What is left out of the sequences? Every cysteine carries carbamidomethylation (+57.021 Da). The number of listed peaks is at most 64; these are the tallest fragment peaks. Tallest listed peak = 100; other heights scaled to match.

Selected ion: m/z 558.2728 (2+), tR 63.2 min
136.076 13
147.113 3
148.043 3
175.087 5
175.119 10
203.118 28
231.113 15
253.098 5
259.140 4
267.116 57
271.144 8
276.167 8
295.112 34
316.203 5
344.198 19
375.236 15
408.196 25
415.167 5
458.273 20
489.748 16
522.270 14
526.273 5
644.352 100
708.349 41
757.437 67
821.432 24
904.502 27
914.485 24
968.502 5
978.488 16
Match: M[Oxidation]FLWM[Oxidation]VTR (0.99)
Molecular formula: C51H78N12O12S2 | Mass error: +0.6 ppm | Explained intensity: 79% | Bonds covered: 7 of 7 | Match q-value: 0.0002 | Residues whose order the peaks leave open: none
Fragment matches:
- 175.119: y1
- 231.113: b2-CH4SO
- 259.140: y2-NH3
- 267.116: a2
- 276.167: y2
- 295.112: b2
- 344.198: b3-CH4SO
- 375.236: y3
- 408.196: b3
- 458.273: y4-CH4SO
- 522.270: y4
- 526.273: parent-CH4SO++
- 644.352: y5-CH4SO
- 708.349: y5
- 757.437: y6-CH4SO
- 821.432: y6
- 904.502: y7-CH4SO
- 968.502: y7

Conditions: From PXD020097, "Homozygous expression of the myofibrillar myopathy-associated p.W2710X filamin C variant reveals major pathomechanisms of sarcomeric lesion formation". Organism: Mus musculus. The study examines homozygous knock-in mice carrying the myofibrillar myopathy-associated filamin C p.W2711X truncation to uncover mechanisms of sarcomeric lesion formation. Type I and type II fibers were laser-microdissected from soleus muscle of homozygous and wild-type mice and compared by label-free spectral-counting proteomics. Conditions of this sample: material: soleus muscle fiber sarcoplasm, laser-microdissected; extract: tryptic digest. The sample was digested using trypsin. Acquisition was done on Q Exactive.